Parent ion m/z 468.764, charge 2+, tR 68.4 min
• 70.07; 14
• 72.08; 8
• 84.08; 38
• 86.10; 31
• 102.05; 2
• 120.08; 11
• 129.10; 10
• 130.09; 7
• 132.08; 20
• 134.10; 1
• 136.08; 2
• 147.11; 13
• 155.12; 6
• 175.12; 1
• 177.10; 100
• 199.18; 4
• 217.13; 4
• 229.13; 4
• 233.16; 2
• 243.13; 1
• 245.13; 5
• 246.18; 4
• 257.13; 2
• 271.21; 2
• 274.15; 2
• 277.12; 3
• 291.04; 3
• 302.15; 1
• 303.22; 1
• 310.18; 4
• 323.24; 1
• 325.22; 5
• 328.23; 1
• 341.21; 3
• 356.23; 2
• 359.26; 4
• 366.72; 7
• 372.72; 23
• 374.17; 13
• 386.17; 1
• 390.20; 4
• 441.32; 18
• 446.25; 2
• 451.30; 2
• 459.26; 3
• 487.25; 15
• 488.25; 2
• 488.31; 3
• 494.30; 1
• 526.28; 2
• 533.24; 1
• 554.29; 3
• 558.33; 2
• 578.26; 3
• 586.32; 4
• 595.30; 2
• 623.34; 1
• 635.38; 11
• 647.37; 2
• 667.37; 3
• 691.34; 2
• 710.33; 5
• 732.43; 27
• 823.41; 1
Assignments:
147.11  y1 +K
246.18  y2 +V
359.26  y3 +L
488.31  y4 +E
635.38  y5 +F
732.43  y6 +P
366.72  y6^2
302.15  b2 +(cam)-FP
578.26  b4 +FE
691.34  b5 +L
129.10  y1-H2O
130.09  y1-NH3
177.10  a1
274.15  a2
217.13  internal-PF-CO
243.13  internal-EL
245.13  internal-PF
277.12  internal-FE
374.17  internal-PFE
390.20  internal-FEL
487.25  internal-PFEL
586.32  internal-PFELV
70.07  imm P
72.08  imm V
84.08  imm K-NH3
86.10  imm L/I
102.05  imm E
120.08  imm F
Shortlist:
* (cam)-FPFELVK (45%)
* (cam)-FPFEIVK (45%)
The sequence fits with Ile and with Leu.

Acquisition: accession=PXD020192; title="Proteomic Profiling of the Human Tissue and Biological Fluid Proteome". Source organism: Homo sapiens. Conditions of this sample: material: frontal cortex; clinical group: normal. Protease for the digest: trypsin. Fragmentation was carried out by HCD, with Q Exactive HF as the instrument.